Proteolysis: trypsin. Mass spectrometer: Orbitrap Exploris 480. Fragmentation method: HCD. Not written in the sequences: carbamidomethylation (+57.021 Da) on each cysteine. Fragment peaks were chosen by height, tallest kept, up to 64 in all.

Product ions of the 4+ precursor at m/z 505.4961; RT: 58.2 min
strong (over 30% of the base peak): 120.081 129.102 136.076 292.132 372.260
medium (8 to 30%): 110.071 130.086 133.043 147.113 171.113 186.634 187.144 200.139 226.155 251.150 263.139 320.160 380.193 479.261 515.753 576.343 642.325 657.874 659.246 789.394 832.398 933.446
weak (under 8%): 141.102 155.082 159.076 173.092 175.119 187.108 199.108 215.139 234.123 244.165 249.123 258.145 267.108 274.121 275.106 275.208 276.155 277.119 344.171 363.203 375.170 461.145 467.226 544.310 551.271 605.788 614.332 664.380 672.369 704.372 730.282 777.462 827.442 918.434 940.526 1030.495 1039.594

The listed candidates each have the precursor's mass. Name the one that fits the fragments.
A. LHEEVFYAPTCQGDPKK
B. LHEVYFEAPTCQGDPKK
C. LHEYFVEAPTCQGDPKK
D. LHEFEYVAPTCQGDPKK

Best fit: B
Matched b and y ions: 16 for A, 19 for B, 17 for C and 16 for D.

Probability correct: 99%
Fragment assignments: 129.102 (y1-H2O) | 120.081 (Imm-F) | 372.260 (y3) | 136.076 (Imm-Y) | 147.113 (y1) | 515.753 (y9²⁺) | 659.246 (PTCQGD internal) | 380.193 (b3) | 226.155 (PK internal) | 642.325 (b5) | 479.261 (b4) | 110.071 (Imm-H) | 130.086 (y1-NH3) | 251.150 (b2) | 133.043 (Imm-C(cam)) | 789.394 (b6) | 933.446 (y8) | 186.634 (y3²⁺) | 171.113 (PT-CO internal) | 832.398 (y7) | 263.139 (VY internal) | 461.145 (CQGD internal) | 277.119 (FE internal) | 918.434 (b7) | 199.108 (PT internal) | 544.310 (y5) | 614.332 (a5) | 275.208 (y2) | 551.271 (y10²⁺) | 344.171 (y9³⁺) | 267.108 (HE internal) | 672.369 (y6) | 1030.495 (y9) | 249.123 (FE-CO internal) | 467.226 (y8²⁺)